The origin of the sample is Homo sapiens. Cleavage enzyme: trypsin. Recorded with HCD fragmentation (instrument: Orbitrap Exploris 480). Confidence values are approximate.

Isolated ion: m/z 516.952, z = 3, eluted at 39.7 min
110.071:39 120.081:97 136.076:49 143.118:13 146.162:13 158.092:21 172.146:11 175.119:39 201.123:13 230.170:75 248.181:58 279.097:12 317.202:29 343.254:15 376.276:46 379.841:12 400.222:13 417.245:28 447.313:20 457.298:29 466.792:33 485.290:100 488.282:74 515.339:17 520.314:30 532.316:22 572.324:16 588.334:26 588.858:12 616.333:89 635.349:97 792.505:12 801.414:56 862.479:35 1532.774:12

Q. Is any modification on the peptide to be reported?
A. Yes - a TMT 6/10/11-plex tag on the N-terminus.

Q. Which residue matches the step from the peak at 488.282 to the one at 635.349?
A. The step is 147.067; phenylalanine (F) has residue mass 147.068 and matches it.

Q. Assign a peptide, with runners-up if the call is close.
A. [TMT6plex]-SPAMAGGLFAIER
Probability: 99%

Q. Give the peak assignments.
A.
y1	175.12
y3	417.25
y4	488.28
y5	635.35
y8	862.48
b1	317.20
b3	485.29
b4	616.33
b7	801.41
y1-NH3	158.09
y3-NH3	400.22
a3	457.30
a4	588.33
F immonium	120.08
cleaved tag	230.17

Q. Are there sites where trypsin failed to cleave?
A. It has none.

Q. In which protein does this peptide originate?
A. N-acetylgalactosaminyltransferase 7 (GALNT7, Q86SF2), residues 384 to 396.

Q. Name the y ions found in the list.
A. y1, y3, y4, y5 and y8.

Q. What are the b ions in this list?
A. b1, b3, b4 and b7.